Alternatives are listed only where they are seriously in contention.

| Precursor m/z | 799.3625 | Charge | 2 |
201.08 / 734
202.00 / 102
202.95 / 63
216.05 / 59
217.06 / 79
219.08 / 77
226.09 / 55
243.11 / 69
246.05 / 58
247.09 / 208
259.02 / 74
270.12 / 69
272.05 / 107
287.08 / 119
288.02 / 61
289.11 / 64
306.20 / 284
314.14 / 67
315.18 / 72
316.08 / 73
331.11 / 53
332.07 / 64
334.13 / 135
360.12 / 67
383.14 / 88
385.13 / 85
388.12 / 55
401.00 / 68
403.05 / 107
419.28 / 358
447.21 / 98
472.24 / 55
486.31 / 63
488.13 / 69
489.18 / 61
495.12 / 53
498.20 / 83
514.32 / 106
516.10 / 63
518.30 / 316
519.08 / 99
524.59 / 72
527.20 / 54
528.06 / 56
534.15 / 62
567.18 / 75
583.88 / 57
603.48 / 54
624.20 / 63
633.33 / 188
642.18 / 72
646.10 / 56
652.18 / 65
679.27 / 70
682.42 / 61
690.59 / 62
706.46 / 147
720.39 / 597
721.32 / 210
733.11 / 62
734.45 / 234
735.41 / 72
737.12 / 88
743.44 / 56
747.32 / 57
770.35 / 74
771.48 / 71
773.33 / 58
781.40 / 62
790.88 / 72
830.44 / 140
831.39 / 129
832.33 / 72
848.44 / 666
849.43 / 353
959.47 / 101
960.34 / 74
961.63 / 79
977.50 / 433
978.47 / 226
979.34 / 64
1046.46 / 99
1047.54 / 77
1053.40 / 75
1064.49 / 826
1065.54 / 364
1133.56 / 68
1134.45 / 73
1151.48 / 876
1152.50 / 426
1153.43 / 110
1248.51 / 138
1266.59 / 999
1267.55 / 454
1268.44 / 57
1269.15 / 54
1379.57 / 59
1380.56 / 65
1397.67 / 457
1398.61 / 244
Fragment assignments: y11 1266.59, y10 1151.48, y9 1064.49, b2 201.08, y7 848.44, y6 720.39, y12 1397.67, y11 iso1 1267.55, y8 977.50, y10 iso1 1152.50, y9 iso1 1065.54, y3 419.28, y7 iso1 849.43, y4 518.30, y2 306.20, y12 iso1 1398.61, y8 iso1 978.47, y6 iso1 721.32, y5 633.33, y7-H2O 830.44, y11-H2O 1248.51, y8-H2O 959.47, y9-H2O 1046.46, b4 447.21, y8-H2O iso1 960.34, y10-NH3 1134.45, y10-H2O 1133.56, b3-H2O 314.14, y12-NH3 1380.56, y2-NH3 289.11, b5 534.15, y12-H2O 1379.57
Putative peptide: SLMDSSEQSDVIMR
Posterior probability: 99%
Modified residues: none
Calculated mass: 1596.7124 Da
Mass error: -1.2 ppm
Share of listed intensity explained: 66%
Bond coverage: 11 of 13
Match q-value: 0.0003
Precursor neutral mass: 1596.710 Da
Residues the ladder does not order: S1-L2, M13-R14

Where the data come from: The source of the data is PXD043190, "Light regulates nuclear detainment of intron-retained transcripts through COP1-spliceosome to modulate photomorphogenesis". organism=Arabidopsis thaliana. Recorded for this sample: genotype: DCS5 overexpression (YFP tag); treatment: immunoprecipitation bait DCS5 (YFP tag). The proteins were cleaved with trypsin. Acquisition: HCD on Orbitrap Fusion. MS2 resolution: low (0.5 m/z tolerance).